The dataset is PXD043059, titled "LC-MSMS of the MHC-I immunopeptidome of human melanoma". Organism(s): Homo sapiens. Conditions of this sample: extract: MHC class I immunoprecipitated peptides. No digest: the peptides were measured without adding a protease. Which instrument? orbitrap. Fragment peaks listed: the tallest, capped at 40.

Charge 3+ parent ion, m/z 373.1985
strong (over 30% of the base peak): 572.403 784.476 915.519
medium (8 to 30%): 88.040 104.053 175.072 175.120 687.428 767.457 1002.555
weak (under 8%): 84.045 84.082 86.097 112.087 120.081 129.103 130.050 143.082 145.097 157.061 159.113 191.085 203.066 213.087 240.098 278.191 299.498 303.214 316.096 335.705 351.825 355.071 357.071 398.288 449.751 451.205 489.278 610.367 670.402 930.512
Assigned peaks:
* 175.120 = y_1
* 303.214 = y_2
* 572.403 = y_4
* 687.428 = y_5
* 784.476 = y_6
* 915.519 = y_7
* 1002.555 = y_8
* 203.066 = b_2
* 278.191 = y_4-NH3++
* 670.402 = y_5-NH3
* 335.705 = y_5-NH3++
* 767.457 = y_6-NH3
* 449.751 = y_7-NH3++
* 316.096 = b_3-H2O
* 88.040 = a_1
* 175.072 = a_2
* 213.087 = int(PD)
* 398.288 = int(IRK)
* 610.367 = int(PDIRK)
* 84.082 = K-NH3 immonium
* 86.097 = L/I immonium
* 104.053 = M immonium
* 112.087 = R-NH3 immonium
Candidate sequences: {"DSMPDIRKR": "secure, 99%"}
Modifications: none
Molecular formula: C45H80N16O15S
Explained intensity: 88%
Bond coverage: 7 of 8
Protein match: Protein unc-13 homolog A (UNC13A, Q9UPW8)
Position in protein: 489-497